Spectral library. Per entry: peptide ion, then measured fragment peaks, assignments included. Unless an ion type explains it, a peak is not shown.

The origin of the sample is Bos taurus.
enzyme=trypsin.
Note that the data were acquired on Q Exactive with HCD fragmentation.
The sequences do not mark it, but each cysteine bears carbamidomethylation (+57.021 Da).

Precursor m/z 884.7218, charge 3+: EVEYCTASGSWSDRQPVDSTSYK
* 147.113 / 13 y1+
* 201.123 / 74 a2+
* 211.109 / 33 b2-H2O+
* 229.119 / 23 b2+
* 265.117 / 12 EY-CO internal
* 293.113 / 17 EY internal
* 310.178 / 13 y2+
* 340.150 / 31 b3-H2O+
* 358.163 / 38 b3+
* 503.222 / 25 b4-H2O+
* 585.286 / 31 y5+
* 700.326 / 12 y6+
* 856.907 / 38 y15++
* 900.407 / 65 y16++
* 935.930 / 63 y17++
* 986.452 / 94 y18++
* 1066.472 / 100 y19++
* 1148.020 / 54 y20++
* 1180.575 / 18 y10+
* 1212.541 / 35 y21++
Estimated probability: 99%

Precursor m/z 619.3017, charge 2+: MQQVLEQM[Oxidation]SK
* 147.113 / 93 y1+
* 234.146 / 42 y2+
* 243.081 / 39 b2-NH3+
* 260.107 / 100 b2+
* 381.181 / 17 y3+
* 388.166 / 69 b3+
* 480.750 / 29 y8-H2O++
* 491.233 / 14 y4-H2O+
* 509.238 / 27 y4+
* 544.777 / 28 y9-H2O++
* 574.285 / 17 y5-CH4SO+
* 638.283 / 51 y5+
* 687.371 / 29 y6-CH4SO+
* 751.366 / 96 y6+
* 786.437 / 29 y7-CH4SO+
* 850.435 / 72 y7+
* 961.471 / 58 y8-NH3+
* 978.490 / 67 y8+
* 1089.521 / 25 y9-NH3+
Estimated probability: 99%

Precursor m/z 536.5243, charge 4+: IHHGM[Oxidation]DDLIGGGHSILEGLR
* 175.119 / 14 y1+
* 201.123 / 8 SI internal
* 215.137 / 5 LE-CO internal
* 228.133 / 5 IGG internal
* 243.134 / 6 LE internal
* 251.151 / 6 b2+
* 288.203 / 5 y2+
* 294.182 / 34 y5++
* 309.130 / 10 GGGH internal
* 345.224 / 8 y3+
* 354.150 / 8 b6++
* 388.210 / 6 b3+
* 411.664 / 50 b7++
* 453.763 / 6 y8-H2O++
* 462.765 / 11 y8++
* 468.206 / 12 b8++
* 474.265 / 11 y4+
* 519.789 / 10 y10++
* 539.296 / 25 y11-H2O++
* 548.300 / 100 y11++
* 587.351 / 24 y5+
* 595.837 / 9 y12-H2O++
* 604.842 / 44 y12++
* 700.438 / 18 y6+
* 758.320 / 7 b7-CH4SO+
* 787.469 / 35 y7+
* 822.320 / 32 b7+
* 871.408 / 10 b8-CH4SO+
* 907.407 / 4 a8+
* 935.401 / 28 b8+
* 1095.589 / 6 y11+
Estimated probability: 99%